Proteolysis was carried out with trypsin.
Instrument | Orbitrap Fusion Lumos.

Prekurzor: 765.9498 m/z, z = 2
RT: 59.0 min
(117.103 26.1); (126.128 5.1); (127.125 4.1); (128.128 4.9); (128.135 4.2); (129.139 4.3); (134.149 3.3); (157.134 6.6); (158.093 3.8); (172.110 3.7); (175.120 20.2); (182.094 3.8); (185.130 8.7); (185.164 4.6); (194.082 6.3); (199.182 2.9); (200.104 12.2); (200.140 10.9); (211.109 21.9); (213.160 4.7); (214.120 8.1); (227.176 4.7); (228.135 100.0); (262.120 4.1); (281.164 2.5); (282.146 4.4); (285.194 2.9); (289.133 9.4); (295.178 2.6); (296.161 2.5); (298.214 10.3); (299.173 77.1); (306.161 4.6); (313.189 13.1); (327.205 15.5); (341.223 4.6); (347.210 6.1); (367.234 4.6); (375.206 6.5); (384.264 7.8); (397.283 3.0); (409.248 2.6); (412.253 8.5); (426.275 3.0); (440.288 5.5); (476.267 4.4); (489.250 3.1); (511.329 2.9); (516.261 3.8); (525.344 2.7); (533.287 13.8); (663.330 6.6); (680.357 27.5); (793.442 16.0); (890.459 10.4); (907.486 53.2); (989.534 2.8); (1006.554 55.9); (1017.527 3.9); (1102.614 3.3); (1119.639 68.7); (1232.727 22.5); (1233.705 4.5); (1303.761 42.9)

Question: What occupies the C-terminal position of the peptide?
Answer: Arginine [R].

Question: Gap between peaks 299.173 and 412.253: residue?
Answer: Peak-to-peak difference 113.080; matches leucine or isoleucine (L/I), residue mass 113.084.

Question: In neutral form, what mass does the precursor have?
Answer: Neutral mass: 1529.885 Da; formula: (m/z − 1.00728) × 2.

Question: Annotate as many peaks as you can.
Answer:
* 175.120 = y1
* 306.161 = y2
* 476.267 = y4
* 533.287 = y5
* 680.357 = y6
* 793.442 = y7
* 907.486 = y8
* 1006.554 = y9
* 1119.639 = y10
* 1232.727 = y11
* 1303.761 = y12
* 228.135 = b2
* 299.173 = b3
* 412.253 = b4
* 525.344 = b5
* 158.093 = y1-NH3
* 289.133 = y2-NH3
* 516.261 = y5-NH3
* 663.330 = y6-NH3
* 890.459 = y8-NH3
* 989.534 = y9-NH3
* 1102.614 = y10-NH3
* 211.109 = b2-NH3
* 281.164 = b3-H2O
* 282.146 = b3-NH3
* 200.140 = a2
* 384.264 = a4
* 157.134 = internal AI-CO
* 172.110 = internal QA-CO
* 185.130 = internal AI
* 185.164 = internal LV-CO
* 199.182 = internal IL-CO
* 200.104 = internal QA
* 213.160 = internal LV
* 214.120 = internal VN
* 227.176 = internal IL
* 262.120 = internal FGG
* 298.214 = internal AIL
* 313.189 = internal QAI
* 327.205 = internal LVN
* 375.206 = internal NIF
* 397.283 = internal AILV
* 426.275 = internal QAIL
* 440.288 = internal ILVN

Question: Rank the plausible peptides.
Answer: {"VQAILVNIFGGIMR": 0.99}

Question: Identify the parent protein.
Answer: Succinate--CoA ligase [ADP-forming] subunit beta, mitochondrial (Sucla2, Q9Z2I9), residues 370 to 383.

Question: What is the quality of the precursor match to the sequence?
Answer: The calculated m/z comes out at 765.9449, for an error of +6.4 ppm.

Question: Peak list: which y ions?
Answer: y1, y2, y4, y5, y6, y7, y8, y9, y10, y11 and y12.

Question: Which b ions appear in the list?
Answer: b2, b3, b4 and b5.